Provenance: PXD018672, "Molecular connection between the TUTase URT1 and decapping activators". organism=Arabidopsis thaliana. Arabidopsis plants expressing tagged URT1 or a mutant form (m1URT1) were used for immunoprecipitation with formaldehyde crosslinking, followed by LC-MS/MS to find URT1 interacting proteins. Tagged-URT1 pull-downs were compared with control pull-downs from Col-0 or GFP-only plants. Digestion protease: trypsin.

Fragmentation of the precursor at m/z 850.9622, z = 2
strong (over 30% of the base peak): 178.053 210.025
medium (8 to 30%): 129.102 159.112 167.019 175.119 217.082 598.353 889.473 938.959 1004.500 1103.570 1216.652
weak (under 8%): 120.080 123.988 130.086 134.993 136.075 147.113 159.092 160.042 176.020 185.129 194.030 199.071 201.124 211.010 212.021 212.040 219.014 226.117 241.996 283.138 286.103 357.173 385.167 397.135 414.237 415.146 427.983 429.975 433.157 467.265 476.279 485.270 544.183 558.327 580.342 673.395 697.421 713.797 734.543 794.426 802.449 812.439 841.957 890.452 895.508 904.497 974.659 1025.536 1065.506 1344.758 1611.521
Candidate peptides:
* LAGDKLVDSENSLAIR [99%]
PTMs: none
Calculated monoisotopic mass: 1699.9105 Da
Error: -0.4 ppm
Explained intensity: 31%
Bonds covered: 10 of 15
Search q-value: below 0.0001
Neutral mass: 1699.910 Da
Interpreted peaks: 175.119: y1, 673.395: y6, 802.449: y7, 889.473: y8, 1004.500: y9, 1103.570: y10, 1216.652: y11, 1344.758: y12, 794.426: y15 2+, 185.129: b2, 357.173: b4, 485.270: b5, 598.353: b6, 697.421: b7, 812.439: b8, 467.265: b5-H2O, 580.342: b6-H2O, 841.957: precursor-H2O 2+, 414.237: int. GDKL